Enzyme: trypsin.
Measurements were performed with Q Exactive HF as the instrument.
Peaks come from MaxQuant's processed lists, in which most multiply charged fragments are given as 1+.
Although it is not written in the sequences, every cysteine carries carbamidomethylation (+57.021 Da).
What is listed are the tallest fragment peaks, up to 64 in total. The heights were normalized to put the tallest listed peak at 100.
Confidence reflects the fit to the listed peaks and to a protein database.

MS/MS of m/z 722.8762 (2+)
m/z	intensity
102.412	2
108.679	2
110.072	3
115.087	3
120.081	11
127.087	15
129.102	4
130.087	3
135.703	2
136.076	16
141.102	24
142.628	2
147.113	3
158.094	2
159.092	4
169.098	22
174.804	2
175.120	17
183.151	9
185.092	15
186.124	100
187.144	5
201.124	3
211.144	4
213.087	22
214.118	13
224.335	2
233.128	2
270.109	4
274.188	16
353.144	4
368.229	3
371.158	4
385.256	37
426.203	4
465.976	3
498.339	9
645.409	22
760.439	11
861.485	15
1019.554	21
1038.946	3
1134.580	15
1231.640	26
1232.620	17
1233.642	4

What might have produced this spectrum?
NVPDGTTDFIPLR
Confidence: 99%

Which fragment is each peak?
175.120 y(1) +R; 385.256 y(3) +PL; 498.339 y(4) +I; 645.409 y(5) +F; 760.439 y(6) +D; 861.485 y(7) +T; 1019.554 y(9) +GT; 1134.580 y(10) +D; 1231.640 y(11) +P; 214.118 b(2) +NV; 426.203 b(4) +PD; 158.094 y(1)-NH3; 368.229 y(3)-NH3; 186.124 a(2); 183.151 int(IP-CO); 185.092 int(PD-CO); 211.144 int(IP); 213.087 int(PD); 270.109 int(PDG); 371.158 int(PDGT); 120.081 F immonium

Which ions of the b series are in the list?
b2 and b4.

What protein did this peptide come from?
Acyl-CoA desaturase (SMACR_01733, A0A8S9A0Z2), residues 17 to 29.